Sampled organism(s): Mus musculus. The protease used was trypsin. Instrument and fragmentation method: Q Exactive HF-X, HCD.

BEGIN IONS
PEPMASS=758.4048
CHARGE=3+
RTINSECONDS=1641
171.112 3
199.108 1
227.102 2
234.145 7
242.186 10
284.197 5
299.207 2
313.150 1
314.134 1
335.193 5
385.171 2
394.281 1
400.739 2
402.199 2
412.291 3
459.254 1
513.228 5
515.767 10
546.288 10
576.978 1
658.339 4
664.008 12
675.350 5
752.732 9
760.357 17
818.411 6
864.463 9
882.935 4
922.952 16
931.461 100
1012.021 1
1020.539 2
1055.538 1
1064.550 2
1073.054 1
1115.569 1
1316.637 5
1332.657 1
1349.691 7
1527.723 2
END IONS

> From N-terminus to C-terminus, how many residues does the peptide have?
It has 21 residues.

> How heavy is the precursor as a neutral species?
Taking the proton mass 1.00728 off the m/z and then multiplying by 3 gives 2272.193 Da.

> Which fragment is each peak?
234.145 → y2 +SK
335.193 → y3 +T
546.288 → y5 +PN
1349.691 → y12
675.350 → y12 2+
818.411 → y15 2+ +SAQ
882.935 → y16 2+ +E
931.461 → y17 2+ +P
664.008 → y18 3+ +K
171.112 → b2 +LG
284.197 → b3 +I
412.291 → b4 +K
864.463 → b16 2+
1020.539 → b19 2+ +PNT
1332.657 → y12-NH3
922.952 → y17-NH3 2+
394.281 → b4-H2O
1012.021 → b19-NH3 2+
1055.538 → b20-NH3 2+
752.732 → parent-NH3 3+
199.108 → int PT
227.102 → int PE
242.186 → int IK
299.207 → int GIK
313.150 → int TNP
314.134 → int PES
385.171 → int PESA
513.228 → int PESAQ

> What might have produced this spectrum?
{"LGIKPESAQPHRPTTNPNTSK": "99%"}